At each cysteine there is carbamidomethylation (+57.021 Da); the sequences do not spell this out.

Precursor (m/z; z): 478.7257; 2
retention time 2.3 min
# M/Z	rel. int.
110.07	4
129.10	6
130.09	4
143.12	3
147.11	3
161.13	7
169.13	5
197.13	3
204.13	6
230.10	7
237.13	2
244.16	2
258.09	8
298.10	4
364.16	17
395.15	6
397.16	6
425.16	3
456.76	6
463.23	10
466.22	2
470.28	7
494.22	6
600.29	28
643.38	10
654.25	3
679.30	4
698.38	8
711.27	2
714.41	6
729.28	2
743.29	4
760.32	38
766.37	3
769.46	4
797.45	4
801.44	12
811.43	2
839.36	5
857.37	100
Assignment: VPCHVCGK (99%)
Mods: only the fixed ones | Molecular formula: C39H65N13O11S2 | Theoretical neutral mass: 955.4368 Da | Precursor error: +0.1 ppm | Intensity explained: 76% | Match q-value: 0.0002 | Measured neutral mass: 955.437 Da | Order taken from the database: none
Peak annotations:
110.07 → immonium H
129.10 → y1-H2O
130.09 → y1-NH3
147.11 → y1
169.13 → a2
197.13 → b2
204.13 → y2
230.10 → PC-CO internal
237.13 → HV internal
258.09 → PC internal
298.10 → CH internal
364.16 → y3
395.15 → PCH internal
397.16 → CHV internal
463.23 → y4
466.22 → a4
494.22 → b4
600.29 → y5
654.25 → PCHVC internal
711.27 → PCHVCG internal
743.29 → y6-NH3
760.32 → y6
857.37 → y7

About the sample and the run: Peptides were produced with trypsin as the protease. Spectra were acquired on Orbitrap Fusion Lumos.